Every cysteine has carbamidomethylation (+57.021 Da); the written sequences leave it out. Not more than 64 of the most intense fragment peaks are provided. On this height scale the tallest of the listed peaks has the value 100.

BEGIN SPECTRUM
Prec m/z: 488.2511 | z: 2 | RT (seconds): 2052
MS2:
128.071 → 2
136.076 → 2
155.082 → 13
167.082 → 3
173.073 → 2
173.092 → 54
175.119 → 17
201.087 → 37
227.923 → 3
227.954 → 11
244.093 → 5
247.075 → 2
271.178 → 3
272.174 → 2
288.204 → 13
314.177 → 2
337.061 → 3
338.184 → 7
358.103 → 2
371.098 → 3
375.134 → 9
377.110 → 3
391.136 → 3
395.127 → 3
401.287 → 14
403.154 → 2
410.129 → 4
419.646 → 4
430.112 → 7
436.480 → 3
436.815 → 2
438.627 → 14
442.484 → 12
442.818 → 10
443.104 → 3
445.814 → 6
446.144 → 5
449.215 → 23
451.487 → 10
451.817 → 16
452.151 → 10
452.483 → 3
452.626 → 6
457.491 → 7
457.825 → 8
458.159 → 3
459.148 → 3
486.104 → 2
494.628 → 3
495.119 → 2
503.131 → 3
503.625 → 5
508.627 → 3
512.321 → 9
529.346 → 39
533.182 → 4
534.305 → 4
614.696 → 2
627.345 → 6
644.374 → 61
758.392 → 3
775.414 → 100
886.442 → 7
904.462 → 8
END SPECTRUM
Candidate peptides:
1. AEMDQILR | near certain
Modified residues: none; Elemental formula: C40H70N12O14S; Calculated mass: 974.4855 Da; Precursor error: +2.2 ppm; Matched intensity: 61%
Fragment ions: [(173.09, "a(2)"), (175.12, "y(1)"), (201.09, "b(2)"), (244.09, "DQ internal"), (247.08, "MD internal"), (271.18, "y(2)-NH3"), (288.20, "y(2)"), (314.18, "y(5)-NH3++"), (375.13, "MDQ internal"), (401.29, "y(3)"), (512.32, "y(4)-NH3"), (529.35, "y(4)"), (627.35, "y(5)-NH3"), (644.37, "y(5)"), (758.39, "y(6)-NH3"), (775.41, "y(6)"), (886.44, "y(7)-H2O"), (904.46, "y(7)")]

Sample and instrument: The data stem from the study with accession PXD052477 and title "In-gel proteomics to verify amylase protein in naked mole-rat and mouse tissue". Species listed for the study: Mus musculus and Heterocephalus glaber. Conditions of this sample: extract: in-gel tryptic digest. The proteins were cleaved with trypsin. Instrument: Orbitrap Exploris 480 (fragmentation by HCD).